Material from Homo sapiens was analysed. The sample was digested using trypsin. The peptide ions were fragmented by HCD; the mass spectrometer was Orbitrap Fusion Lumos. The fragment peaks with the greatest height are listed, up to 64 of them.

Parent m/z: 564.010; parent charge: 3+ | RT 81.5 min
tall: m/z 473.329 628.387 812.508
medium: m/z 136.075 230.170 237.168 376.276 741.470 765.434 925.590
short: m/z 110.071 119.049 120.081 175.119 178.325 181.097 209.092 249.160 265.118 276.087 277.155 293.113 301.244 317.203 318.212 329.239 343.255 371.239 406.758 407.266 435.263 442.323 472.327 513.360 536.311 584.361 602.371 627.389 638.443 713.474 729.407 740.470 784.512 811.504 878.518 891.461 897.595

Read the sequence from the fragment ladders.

Taking the precursor at m/z 564.010 with its charge of 3+, we get a neutral mass of 1689.008 Da.

y ions in order from the C-terminus, measured from water plus a proton (19.018):
y1 376.276: +357.258 = K(+229.16)
y2 473.329: +97.053 = P
y3 602.371: +129.042 = E
y4 765.434: +163.063 = Y
y5 878.518: +113.084 = L/I
MH+ minus the last y ion: 811.50 = unidentified residues

Beginning at a proton (1.007), read the b ions from the N-terminus:
b1 329.239: +328.232 = V with the terminal +229.16
b2 442.323: +113.084 = L/I
b3 513.360: +71.037 = A
b4 628.387: +115.027 = D
b5 741.470: +113.083 = L/I
b6 812.508: +71.038 = A
b7 925.590: +113.082 = L/I

Matched to (tmt)-VLADLAIYEPK(tmt), 1689.012 Da calc. The ladders do not distinguish L from I.

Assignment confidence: very high
Fragment annotation: 136.075 -> imm(Y); 230.170 -> tag ion; 237.168 -> y2^2+; 249.160 -> IY-CO internal; 265.118 -> YE-CO internal; 277.155 -> IY internal; 293.113 -> YE internal; 301.244 -> a1; 329.239 -> b1; 376.276 -> y1; 442.323 -> b2; 473.329 -> y2; 513.360 -> b3; 584.361 -> y3-H2O; 602.371 -> y3; 628.387 -> b4; 713.474 -> a5; 741.470 -> b5; 765.434 -> y4; 784.512 -> a6; 812.508 -> b6; 878.518 -> y5; 897.595 -> a7; 925.590 -> b7